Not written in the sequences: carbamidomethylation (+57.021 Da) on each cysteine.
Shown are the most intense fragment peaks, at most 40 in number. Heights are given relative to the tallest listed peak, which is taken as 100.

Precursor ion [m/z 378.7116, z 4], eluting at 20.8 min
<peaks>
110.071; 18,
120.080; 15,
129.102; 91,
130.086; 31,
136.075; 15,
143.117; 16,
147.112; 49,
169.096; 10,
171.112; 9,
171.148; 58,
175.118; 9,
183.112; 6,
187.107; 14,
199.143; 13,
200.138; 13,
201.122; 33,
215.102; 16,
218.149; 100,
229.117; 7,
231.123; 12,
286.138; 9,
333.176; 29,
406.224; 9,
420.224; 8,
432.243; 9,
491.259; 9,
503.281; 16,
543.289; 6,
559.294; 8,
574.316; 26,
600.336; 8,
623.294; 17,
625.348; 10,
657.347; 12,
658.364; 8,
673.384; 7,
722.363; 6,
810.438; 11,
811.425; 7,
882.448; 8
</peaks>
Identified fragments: y1 +K = 147.112 | y2 +A = 218.149 | y3 +D = 333.176 | y4 +V = 432.243 | y5 +A = 503.281 | y6 +A = 574.316 | y7 +V = 673.384 | y8 +H = 810.438 | y10²⁺ +M(+15.99)K = 543.289 | y12²⁺ +DL = 657.347 | b2 +VV = 199.143 | b7²⁺ = 420.224 | y1-H2O = 129.102 | y1-NH3 = 130.086 | y2-H2O = 200.138 | y2-NH3 = 201.122 | y12-CH4SO²⁺ = 625.348 | a2 = 171.148 | int. VA-CO = 143.117 | int. VA = 171.112 | int. VD-CO = 187.107 | int. VD = 215.102 | int. DL = 229.117 | int. AVD = 286.138 | imm(H) = 110.071
Likeliest peptide: VVDLM(+15.99)KHVAAVDAK (confidence 0.99)
Modifications: oxidation on M5 | Formula: C66H114N18O20S | Calculated monoisotopic mass: 1510.8177 Da | Explained intensity: 81% | From protein: Glyceraldehyde-3-phosphate dehydrogenase (GapC1, Q9M7R4) | Organism: Phaeodactylum tricornutum | Observed mass: 1510.817 Da | Order not fixed by the main ion series: D3-L4, M5-K6

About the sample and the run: The analysed material came from Phaeodactylum tricornutum. Enzyme used for proteolysis: trypsin. The data come from Q Exactive Plus.